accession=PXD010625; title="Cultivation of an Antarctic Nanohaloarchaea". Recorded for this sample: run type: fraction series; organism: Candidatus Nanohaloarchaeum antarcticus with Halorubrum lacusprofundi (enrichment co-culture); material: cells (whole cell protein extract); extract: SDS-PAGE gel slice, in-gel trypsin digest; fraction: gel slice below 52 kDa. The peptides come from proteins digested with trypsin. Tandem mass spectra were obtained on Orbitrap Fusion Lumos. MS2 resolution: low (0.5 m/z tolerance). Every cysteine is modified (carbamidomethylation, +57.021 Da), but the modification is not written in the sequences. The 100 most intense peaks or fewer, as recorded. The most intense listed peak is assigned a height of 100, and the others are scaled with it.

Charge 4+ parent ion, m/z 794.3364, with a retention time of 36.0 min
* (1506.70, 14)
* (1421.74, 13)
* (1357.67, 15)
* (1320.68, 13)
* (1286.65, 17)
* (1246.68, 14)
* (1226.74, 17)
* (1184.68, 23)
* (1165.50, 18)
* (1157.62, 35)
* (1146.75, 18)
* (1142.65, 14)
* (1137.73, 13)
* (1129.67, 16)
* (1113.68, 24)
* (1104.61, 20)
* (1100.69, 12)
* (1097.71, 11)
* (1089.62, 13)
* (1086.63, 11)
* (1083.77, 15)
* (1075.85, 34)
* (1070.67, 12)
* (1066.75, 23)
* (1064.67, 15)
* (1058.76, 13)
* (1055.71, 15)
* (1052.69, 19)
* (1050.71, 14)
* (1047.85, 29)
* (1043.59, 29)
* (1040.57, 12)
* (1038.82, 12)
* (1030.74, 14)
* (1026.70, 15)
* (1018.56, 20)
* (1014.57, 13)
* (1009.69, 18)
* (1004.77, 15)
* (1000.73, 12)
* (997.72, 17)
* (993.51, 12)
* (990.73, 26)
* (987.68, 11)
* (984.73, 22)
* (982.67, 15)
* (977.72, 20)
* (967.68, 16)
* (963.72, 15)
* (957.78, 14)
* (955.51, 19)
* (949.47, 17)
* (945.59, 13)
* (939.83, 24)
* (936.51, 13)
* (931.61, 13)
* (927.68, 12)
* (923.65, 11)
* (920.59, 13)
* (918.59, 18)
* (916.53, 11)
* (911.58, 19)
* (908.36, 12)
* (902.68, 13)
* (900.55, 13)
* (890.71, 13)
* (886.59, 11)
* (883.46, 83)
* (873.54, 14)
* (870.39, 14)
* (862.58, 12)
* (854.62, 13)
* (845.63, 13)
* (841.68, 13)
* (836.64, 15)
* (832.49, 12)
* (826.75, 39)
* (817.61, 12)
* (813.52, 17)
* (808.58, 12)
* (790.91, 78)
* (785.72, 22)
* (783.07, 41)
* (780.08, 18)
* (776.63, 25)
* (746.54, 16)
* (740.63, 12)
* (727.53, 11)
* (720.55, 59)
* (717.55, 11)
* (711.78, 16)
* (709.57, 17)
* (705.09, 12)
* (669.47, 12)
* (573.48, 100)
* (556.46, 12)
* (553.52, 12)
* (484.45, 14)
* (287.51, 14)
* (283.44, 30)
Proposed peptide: YFDDEMNEHFFKDVAENCYFPATER
Probability correct: 99%
Lower-ranked matches: n/a
Modified residues: only the fixed ones
Precursor mass error: -0.2 ppm
Explained intensity: 22%
Bond coverage: 8 of 24
Residues whose order the peaks leave open: Y1-H9, F10-V14, P21-R25
Fragment annotation: 573.48 -> y5, 883.46 -> y7, 720.55 -> y6, 1157.62 -> y9, 283.44 -> a2, 1043.59 -> y8, 1009.69 -> b16²⁺, 1146.75 -> b18²⁺, 1286.65 -> y10, 997.72 -> y16²⁺, 1357.67 -> y11